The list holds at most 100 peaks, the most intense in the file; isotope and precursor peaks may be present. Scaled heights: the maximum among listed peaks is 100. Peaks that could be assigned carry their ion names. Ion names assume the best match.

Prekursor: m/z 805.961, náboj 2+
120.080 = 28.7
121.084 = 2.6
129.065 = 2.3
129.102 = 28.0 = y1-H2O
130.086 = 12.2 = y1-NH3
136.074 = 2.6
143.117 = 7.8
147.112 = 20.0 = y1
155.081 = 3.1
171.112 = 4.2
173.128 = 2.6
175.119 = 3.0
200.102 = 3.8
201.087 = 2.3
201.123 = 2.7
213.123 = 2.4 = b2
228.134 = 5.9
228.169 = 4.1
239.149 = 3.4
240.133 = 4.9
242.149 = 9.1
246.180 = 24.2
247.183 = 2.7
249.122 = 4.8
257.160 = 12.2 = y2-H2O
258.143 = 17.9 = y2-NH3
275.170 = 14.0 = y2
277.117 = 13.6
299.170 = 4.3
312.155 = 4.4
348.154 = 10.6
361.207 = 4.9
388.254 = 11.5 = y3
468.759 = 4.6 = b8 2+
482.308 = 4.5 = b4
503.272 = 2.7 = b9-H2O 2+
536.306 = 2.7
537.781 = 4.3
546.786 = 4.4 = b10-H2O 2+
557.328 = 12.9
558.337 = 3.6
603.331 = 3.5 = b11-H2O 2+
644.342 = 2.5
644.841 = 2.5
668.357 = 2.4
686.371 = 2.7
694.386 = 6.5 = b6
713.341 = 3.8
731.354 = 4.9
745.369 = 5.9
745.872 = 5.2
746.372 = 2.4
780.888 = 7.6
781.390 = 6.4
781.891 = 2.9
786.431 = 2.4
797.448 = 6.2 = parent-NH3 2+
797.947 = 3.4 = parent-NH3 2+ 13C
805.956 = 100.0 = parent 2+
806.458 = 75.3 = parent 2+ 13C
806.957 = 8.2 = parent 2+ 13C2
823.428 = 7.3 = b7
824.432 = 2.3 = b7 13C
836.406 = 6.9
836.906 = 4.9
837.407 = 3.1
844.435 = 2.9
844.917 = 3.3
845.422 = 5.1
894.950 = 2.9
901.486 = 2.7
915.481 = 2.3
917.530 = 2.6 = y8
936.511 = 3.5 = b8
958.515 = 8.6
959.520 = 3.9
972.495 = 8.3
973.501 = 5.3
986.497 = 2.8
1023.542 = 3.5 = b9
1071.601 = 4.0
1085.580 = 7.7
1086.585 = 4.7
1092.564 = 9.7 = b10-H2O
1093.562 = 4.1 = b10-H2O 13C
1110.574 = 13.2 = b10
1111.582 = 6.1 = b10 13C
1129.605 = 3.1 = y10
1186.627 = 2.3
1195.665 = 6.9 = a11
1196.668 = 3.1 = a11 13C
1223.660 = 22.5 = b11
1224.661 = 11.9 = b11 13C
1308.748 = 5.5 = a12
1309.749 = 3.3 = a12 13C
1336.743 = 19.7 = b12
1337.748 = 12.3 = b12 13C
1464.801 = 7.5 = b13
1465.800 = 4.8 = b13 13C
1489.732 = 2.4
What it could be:
  [Acetyl]-VAIRPDEISSIIQK (99%)
Molecular formula: C71H123N19O23
Monoisotopic mass: 1609.9039 Da
Bonds covered: 10 of 13
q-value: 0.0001
Measured neutral mass: 1609.907 Da
Order taken from the database: V1-A2, I3-R4, P5-D6

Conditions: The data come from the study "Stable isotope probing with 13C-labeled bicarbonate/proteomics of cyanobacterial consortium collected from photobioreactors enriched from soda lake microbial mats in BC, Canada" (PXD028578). Recorded for this sample: organism: cyanobacterial consortium (Candidatus Phormidium alkaliphilum with heterotrophic bacteria); material: cell pellet; treatment: 13C-bicarbonate (2% 13C); setting: stirred photobioreactor, 16:8 h light:dark. Cleavage enzyme: trypsin. Spectra were recorded on Q Exactive using HCD fragmentation.